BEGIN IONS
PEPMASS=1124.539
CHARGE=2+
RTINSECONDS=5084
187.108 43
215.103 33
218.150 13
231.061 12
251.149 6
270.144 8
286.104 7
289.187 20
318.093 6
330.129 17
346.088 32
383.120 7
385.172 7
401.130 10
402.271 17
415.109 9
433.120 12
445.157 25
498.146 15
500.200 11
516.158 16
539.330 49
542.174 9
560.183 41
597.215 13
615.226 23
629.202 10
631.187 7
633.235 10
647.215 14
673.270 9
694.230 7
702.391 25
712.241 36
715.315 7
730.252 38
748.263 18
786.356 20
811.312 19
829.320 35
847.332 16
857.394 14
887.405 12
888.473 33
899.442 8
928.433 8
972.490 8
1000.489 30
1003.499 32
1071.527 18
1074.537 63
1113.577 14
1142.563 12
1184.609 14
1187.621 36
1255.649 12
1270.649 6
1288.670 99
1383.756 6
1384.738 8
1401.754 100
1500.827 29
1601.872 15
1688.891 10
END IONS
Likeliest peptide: DVDDDSTVITLADWYHLAAK (confidence 99%)
Modifications: none; Explained intensity: 70%; From protein: laccase (lcc1, A0A1X9J0N4); Protein positions: 159-178; Precursor neutral mass: 2247.063 Da; Peptide ends: one end was not made by the enzyme; Stretches of unproven order: D1-V2, A19-K20
Peak annotations:
187.108  a2
215.103  b2
218.150  y2
231.061  int. DD
251.149  int. HL
289.187  y3
318.093  int. DDS
330.129  b3
346.088  int. DDD
402.271  y4
433.120  int. DDDS
445.157  b4
539.330  y5
542.174  b5-H2O
560.183  b5
629.202  b6-H2O
647.215  b6
702.391  y6
730.252  b7-H2O
748.263  b7
829.320  b8-H2O
847.332  b8
888.473  y7
1003.499  y8
1074.537  y9
1187.621  y10
1270.649  y11-H2O
1288.670  y11
1384.738  y12-NH3
1401.754  y12
1500.827  y13
1601.872  y14
1688.891  y15

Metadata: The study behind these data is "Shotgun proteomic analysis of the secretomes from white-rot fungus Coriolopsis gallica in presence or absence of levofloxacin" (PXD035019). The sample was prepared from Coriolopsis gallica. Sample conditions: strain: CLBE55 (BRFM 3473); material: culture supernatant (secretome); medium: M7 medium with 300 µM CuSO4. Proteins were proteolysed with trypsin. Data acquired on Q Exactive HF.